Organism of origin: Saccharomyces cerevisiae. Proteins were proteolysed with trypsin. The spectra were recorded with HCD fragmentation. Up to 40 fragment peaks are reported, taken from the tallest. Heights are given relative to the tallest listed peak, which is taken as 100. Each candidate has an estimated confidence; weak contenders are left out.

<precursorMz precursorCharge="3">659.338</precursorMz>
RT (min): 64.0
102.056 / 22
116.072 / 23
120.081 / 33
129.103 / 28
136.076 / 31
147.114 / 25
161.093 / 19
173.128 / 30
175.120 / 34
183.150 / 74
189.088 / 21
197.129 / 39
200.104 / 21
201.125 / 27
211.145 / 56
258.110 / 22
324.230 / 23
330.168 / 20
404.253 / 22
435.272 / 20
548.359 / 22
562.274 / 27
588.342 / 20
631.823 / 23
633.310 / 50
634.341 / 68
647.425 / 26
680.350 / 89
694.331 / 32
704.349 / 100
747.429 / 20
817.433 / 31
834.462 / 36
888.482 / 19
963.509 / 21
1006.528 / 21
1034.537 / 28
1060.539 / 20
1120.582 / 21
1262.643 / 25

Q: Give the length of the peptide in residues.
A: Residue count: 19.

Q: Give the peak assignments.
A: 680.35 is y13 2+, 634.34 is y6, 834.46 is y8, 817.43 is y8-NH3, 1034.54 is y10, 129.10 is y1-H2O, 1262.64 is y12, 147.11 is y1, 631.82 is y12 2+, 404.25 is y4, 258.11 is b3-H2O, 102.06 is imm. E, 189.09 is b2, 963.51 is y9, 330.17 is int SIE, 747.43 is y7, 161.09 is a2

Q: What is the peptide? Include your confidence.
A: STSIEVPPMAESLTEGSLK
P(correct): 99%

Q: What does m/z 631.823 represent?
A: Peak m/z 631.823 -> y12 2+: the last 12 residues (PMAESLTEGSLK), charge 2+.

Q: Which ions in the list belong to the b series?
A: b2.

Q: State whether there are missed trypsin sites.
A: The peptide contains none.